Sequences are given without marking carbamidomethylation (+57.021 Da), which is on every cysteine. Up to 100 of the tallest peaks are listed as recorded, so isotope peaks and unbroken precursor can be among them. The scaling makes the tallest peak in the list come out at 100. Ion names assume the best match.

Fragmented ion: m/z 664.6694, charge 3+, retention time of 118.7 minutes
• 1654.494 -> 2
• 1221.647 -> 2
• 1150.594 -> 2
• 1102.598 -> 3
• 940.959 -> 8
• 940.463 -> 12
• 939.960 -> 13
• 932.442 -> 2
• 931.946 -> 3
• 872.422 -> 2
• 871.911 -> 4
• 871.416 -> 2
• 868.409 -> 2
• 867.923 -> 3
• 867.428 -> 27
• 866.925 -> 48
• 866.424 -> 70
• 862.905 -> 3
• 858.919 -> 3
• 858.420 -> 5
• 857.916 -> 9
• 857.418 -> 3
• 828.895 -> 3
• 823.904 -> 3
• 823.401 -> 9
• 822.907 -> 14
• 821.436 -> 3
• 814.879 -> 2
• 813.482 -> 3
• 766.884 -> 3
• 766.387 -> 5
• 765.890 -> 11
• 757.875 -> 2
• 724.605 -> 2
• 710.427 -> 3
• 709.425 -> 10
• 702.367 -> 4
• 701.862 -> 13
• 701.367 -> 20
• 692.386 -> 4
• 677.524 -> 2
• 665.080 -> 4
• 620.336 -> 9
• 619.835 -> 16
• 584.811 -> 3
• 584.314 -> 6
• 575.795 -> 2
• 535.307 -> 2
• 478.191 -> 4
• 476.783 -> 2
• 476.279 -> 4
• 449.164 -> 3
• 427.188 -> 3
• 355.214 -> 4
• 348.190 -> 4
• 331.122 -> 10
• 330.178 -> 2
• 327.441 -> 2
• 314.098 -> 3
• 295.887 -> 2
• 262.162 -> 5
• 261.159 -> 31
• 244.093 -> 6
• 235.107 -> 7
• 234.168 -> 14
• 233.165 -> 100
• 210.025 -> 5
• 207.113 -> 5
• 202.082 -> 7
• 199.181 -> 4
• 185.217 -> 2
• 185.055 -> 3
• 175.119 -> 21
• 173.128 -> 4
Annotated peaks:
233.165  a2
866.424  y15^2
866.925  y15^2 iso1
261.159  b2
867.428  y15^2 iso2
175.119  y1
701.367  y12^2
619.835  y11^2
822.907  y14^2
234.168  a2 iso1
939.960  y16^2
701.862  y12^2 iso1
940.463  y16^2 iso1
765.890  y13^2
709.425  y6
823.401  y14^2 iso1
620.336  y11^2 iso1
857.916  y15-NH3^2
940.959  y16^2 iso2
202.082  internal SN
235.107  internal FS
584.314  y10^2
244.093  internal NE
858.420  y15-NH3^2 iso1
766.387  y13^2 iso1
262.162  b2 iso1
207.113  internal FS-CO
702.367  y12^2 iso2
692.386  y6-NH3
348.190  b3
355.214  y6^2
476.279  y8^2
478.191  internal FSNE
821.436  y7-NH3
867.923  y15^2 iso3
857.418  y15-H2O^2
584.811  y10^2 iso1
823.904  y14^2 iso2
858.919  y15-NH3^2 iso2
710.427  y6 iso1
766.884  y13^2 iso2
1150.594  y10-NH3
1221.647  y11-NH3
330.178  b3-H2O
476.783  y8^2 iso1
575.795  y10-NH3^2
Putative peptide: LFSNEYASEIEGALHRR [very strong]
Monoisotopic mass: 1990.9861 Da | Precursor error: +0.1 ppm | Cleavages seen: 10 of 16 | Order taken from the database: S8-E9, I10-E11, G12-R16

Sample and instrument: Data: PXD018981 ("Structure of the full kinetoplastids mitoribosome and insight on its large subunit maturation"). Species in the dataset: Leishmania tarentolae and Trypanosoma cruzi cruzi. Protein digestion was performed with trypsin. The data come from Q Exactive.